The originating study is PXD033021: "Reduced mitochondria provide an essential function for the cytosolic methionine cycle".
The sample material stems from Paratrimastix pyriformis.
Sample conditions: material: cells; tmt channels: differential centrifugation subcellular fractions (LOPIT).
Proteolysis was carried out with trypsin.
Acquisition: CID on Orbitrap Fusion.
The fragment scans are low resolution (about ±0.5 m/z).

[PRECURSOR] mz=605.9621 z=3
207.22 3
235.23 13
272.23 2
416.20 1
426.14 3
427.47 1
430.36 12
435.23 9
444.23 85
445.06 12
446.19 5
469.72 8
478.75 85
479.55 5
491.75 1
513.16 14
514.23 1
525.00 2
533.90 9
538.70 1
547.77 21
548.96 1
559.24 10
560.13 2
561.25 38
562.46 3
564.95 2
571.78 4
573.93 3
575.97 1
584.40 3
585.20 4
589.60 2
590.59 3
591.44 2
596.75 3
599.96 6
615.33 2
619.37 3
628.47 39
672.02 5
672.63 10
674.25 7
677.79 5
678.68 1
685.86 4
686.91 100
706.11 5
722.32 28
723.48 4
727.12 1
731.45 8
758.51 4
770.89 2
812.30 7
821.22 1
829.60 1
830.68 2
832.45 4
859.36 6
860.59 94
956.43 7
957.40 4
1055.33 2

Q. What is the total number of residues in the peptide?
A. It has 14 residues.

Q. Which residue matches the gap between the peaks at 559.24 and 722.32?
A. Difference 163.08, in line with tyrosine (Y) (residue mass 163.06).

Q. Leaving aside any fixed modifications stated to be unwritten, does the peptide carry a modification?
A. Yep: a TMT 6/10/11-plex tag on the N-terminus.

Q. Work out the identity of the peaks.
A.
| m/z | ion |
|---|---|
| 444.23 | y4+ |
| 559.24 | y5+ +D |
| 722.32 | y6+ +Y |
| 859.36 | y7+ +H |
| 430.36 | y7++ |
| 956.43 | y8+ +P |
| 478.75 | y8++ |
| 571.78 | y10++ +GE |
| 628.47 | y11++ +I |
| 685.86 | y12++ +D |
| 561.25 | b3+ +[TMT6plex]-TDD |
| 674.25 | b4+ +I |
| 731.45 | b5+ +G |
| 860.59 | b6+ +E |
| 547.77 | b8++ +PH |
| 686.91 | b10++ +YD |
| 426.14 | y4-H2O+ |
| 619.37 | y11-H2O++ |
| 812.30 | b13-H2O++ |
| 832.45 | a6+ |
| 445.06 | y4+ M+1 |
| 560.13 | y5+ M+1 |
| 723.48 | y6+ M+1 |

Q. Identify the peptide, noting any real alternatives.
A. [TMT6plex]-TDDIGEPHYDPATR, 0.99

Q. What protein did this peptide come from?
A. Cancer susceptibility candidate protein 1 (PAPYR_5286, A0ABQ8UM48), residues 255 to 268.

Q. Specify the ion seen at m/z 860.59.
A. The peak at m/z 860.59 is assigned to b6+, which represents the first 6 residues (TDDIGE), charge 1+.

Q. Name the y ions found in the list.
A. y4, y5, y6, y7, y8, y10, y11 and y12.